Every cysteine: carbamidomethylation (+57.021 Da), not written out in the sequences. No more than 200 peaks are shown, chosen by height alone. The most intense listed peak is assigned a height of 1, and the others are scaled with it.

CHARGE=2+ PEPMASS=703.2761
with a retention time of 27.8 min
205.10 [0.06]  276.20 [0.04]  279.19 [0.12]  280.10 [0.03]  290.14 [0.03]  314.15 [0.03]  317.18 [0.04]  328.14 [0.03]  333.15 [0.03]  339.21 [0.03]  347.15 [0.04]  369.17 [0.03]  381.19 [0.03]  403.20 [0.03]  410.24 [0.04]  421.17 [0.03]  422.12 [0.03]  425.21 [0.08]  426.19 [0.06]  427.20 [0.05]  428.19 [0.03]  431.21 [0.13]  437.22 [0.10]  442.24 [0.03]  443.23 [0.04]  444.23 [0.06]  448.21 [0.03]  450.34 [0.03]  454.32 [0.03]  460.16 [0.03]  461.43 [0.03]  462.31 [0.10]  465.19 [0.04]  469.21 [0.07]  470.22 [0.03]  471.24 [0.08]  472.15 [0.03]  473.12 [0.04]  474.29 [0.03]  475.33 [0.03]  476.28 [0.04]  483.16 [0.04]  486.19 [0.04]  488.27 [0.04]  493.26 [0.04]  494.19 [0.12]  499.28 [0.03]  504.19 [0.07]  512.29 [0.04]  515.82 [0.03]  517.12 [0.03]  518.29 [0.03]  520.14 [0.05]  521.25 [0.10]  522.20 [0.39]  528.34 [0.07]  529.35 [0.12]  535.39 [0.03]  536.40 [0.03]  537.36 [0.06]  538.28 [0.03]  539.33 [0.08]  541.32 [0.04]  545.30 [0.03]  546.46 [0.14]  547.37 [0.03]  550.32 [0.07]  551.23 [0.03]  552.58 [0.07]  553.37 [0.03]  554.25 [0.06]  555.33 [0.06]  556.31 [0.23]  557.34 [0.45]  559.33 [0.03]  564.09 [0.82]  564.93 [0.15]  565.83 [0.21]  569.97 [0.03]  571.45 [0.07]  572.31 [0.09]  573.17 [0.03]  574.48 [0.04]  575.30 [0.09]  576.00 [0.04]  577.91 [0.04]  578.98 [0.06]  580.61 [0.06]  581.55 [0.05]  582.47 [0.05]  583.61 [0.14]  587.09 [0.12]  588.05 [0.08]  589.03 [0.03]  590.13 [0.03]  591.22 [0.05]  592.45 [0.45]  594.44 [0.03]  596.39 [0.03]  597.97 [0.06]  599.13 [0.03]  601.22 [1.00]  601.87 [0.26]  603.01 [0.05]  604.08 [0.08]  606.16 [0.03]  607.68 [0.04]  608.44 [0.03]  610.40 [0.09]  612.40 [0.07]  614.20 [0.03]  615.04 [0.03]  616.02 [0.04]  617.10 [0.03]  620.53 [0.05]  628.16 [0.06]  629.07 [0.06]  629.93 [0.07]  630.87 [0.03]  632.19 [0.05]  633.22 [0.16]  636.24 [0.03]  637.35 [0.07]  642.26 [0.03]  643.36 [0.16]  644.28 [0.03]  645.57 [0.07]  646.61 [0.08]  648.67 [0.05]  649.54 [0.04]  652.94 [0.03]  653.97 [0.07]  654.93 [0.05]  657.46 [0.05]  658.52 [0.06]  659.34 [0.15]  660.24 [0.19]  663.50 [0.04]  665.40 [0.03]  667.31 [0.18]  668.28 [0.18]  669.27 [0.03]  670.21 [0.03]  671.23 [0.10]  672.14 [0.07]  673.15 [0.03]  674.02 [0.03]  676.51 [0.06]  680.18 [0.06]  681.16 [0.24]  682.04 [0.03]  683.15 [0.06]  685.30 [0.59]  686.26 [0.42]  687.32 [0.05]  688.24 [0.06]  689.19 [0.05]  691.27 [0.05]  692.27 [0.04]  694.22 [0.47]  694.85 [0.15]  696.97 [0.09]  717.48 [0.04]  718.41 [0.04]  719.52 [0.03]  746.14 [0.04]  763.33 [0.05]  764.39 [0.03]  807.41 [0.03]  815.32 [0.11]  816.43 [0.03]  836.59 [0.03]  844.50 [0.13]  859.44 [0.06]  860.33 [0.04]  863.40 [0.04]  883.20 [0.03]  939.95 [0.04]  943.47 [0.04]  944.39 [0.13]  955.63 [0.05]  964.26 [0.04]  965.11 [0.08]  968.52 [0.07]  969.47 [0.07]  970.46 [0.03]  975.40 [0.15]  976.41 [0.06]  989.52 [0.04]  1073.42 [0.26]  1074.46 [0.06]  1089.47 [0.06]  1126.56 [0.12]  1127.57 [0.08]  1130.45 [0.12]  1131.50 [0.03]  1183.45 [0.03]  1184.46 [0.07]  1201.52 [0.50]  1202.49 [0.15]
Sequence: CRNPDGDEEGAW
Conf.: 0.99
Formula: C56H80N18O23S
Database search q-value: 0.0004
From protein: Prothrombin (F2, P00735)
Precursor neutral mass: 1404.538 Da
Residues whose order the peaks leave open: C1-R2, G6-D7
Peaks accounted for:
y1	205.10
y2	276.20
b2	317.18
y3	333.15
b3	431.21
y4	462.31
b4	528.34
b10++	565.83
y5	591.22
b11++	601.22
b5	643.36
b5 iso1	644.28
prec-H2O++	694.22
y7	763.33
b7	815.32
b7 iso1	816.43
b8	944.39
y9	975.40
y9 iso1	976.41
b9	1073.42
b9 iso1	1074.46
y10	1089.47
b10	1130.45
b10 iso1	1131.50
b11	1201.52
b11 iso1	1202.49

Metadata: This sample is of Homo sapiens origin. Sample details: method: Orbitrap Fusion Lumos, chymotrypsin digest, CID. Proteolysis: chymotrypsin. Fragmentation: CID. Low-resolution MS/MS; allow 0.5 m/z on fragment masses.